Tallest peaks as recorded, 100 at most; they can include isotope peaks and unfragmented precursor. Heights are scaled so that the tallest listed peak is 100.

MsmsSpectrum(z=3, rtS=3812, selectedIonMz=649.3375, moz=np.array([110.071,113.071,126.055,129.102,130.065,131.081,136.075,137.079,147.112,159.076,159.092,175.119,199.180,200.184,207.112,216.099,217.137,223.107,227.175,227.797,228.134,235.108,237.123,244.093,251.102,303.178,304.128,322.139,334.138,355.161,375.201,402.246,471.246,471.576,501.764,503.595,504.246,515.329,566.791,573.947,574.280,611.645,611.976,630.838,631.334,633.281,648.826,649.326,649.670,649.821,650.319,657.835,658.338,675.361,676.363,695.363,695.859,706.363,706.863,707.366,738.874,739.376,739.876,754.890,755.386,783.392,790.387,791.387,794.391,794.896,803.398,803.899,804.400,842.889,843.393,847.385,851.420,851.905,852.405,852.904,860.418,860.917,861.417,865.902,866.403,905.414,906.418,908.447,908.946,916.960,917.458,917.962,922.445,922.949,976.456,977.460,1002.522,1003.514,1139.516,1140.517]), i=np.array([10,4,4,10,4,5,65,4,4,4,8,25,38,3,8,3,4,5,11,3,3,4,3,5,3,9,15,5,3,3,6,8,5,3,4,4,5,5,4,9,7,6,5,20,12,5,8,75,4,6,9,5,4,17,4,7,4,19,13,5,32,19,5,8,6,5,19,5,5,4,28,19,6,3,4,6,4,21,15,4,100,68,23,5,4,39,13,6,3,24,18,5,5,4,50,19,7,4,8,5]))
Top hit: LLNESEKRPFVEEAER
How sure: 99%
Close rivals: nothing close
Formula: C84H136N24O29
Theoretical neutral mass: 1944.9905 Da
Explained intensity: 49%
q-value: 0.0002
Protein's organism: Mus musculus
Neutral mass: 1944.991 Da
Residues whose order the peaks leave open: R8-V11, A14-E15
Ions assigned: 175.119: y1 | 199.180: a2 | 200.184: a2 iso1 | 216.099: internal NE-CO | 227.175: b2 | 228.134: internal LN | 244.093: internal NE | 375.201: y3 | 504.246: y4 | 566.791: y9++ | 573.947: y14+++ | 574.280: y14+++ iso1 | 611.645: y15+++ | 611.976: y15+++ iso1 | 630.838: y10++ | 631.334: y10++ iso1 | 633.281: y5 | 695.363: y11++ | 695.859: y11++ iso1 | 738.874: y12++ | 739.376: y12++ iso1 | 739.876: y12++ iso2 | 794.391: y13-H2O++ | 794.896: y13-H2O++ iso1 | 803.398: y13++ | 803.899: y13++ iso1 | 804.400: y13++ iso2 | 851.420: y14-H2O++ | 851.905: y14-NH3++ | 852.405: y14-NH3++ iso1 | 852.904: y14-NH3++ iso2 | 860.418: y14++ | 860.917: y14++ iso1 | 861.417: y14++ iso2 | 908.447: y15-NH3++ | 908.946: y15-NH3++ iso1 | 916.960: y15++ | 917.458: y15++ iso1 | 917.962: y15++ iso2
Likely co-fragmented peptide: GTYADDC[+57.0215]LVQR, charge 2, m/z 649.30; its peaks: 159.076: b2 | 303.178: y2 | 322.139: b3 | 402.246: y3 | 515.329: y4 | 675.361: y5 | 790.387: y6 | 905.414: y7 | 976.456: y8 | 1139.516: y9

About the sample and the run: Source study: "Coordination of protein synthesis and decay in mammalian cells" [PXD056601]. The sample was sourced from Mus musculus. Enzyme used for proteolysis: trypsin. Instrument and fragmentation method: Orbitrap Exploris 480, HCD.